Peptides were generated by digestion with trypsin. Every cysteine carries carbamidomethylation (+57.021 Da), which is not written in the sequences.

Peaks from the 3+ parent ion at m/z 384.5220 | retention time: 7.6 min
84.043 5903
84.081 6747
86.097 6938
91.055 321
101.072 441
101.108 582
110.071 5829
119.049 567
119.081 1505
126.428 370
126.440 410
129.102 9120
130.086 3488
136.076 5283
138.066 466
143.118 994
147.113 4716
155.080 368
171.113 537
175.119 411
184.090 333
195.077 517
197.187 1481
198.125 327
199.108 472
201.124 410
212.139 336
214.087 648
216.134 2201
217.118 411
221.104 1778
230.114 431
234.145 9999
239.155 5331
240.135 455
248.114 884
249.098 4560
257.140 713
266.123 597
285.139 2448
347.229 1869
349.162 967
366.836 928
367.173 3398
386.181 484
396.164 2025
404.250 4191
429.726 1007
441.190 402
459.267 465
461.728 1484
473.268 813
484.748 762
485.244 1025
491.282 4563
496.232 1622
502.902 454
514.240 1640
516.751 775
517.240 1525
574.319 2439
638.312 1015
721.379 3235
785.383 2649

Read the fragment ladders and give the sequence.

The precursor's neutral mass is 1150.544 Da, given m/z 384.5220 and charge 3+.

Reading from the C-terminal end, the y series starts at water plus a proton (19.018):
y1 147.113: +128.095 = K
y2 234.145: +87.032 = S
y3 347.229: +113.084 = L/I
y4 404.250: +57.021 = G
y5 491.282: +87.032 = S
y6 638.312: +147.030 = M(+15.99)
y7 785.383: +147.071 = F
Step from the last y ion to MH+: 366.17 = a gap (residues unknown)

b series | from N-terminus | start H+ (1.007):
b2 230.114: +229.107 = maybe Q + T; order not shown
b3 367.173: +137.059 = H
b4 514.240: +147.067 = F

The steps fix <gap 229.107>HFM(ox)SGLSK, where a mass stands for residues that they leave open. I and L are not distinguished.

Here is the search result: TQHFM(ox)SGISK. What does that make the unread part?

TQ accounts for the 229.107 gap (calc. 229.106).
Total: 1150.544 Da calculated, 1150.544 Da from the precursor.

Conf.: 99%
Annotated peaks:
84.043: Imm-Q-NH3
84.081: Imm-K-NH3
86.097: Imm-L/I
101.072: Imm-Q
101.108: Imm-K
110.071: Imm-H
129.102: y1-H2O
130.086: y1-NH3
143.118: internal GI-CO
147.113: y1
171.113: internal GI
184.090: b3²⁺
201.124: internal IS
216.134: y2-H2O
217.118: y2-NH3
230.114: b2
234.145: y2
266.123: internal QH
347.229: y3
349.162: b3-H2O
367.173: b3
404.250: y4
429.726: y8-CH4SO²⁺
461.728: y8²⁺
473.268: y5-H2O
491.282: y5
496.232: b4-H2O
514.240: b4
516.751: y9-H2O²⁺
517.240: y9-NH3²⁺
574.319: y6-CH4SO
638.312: y6
785.383: y7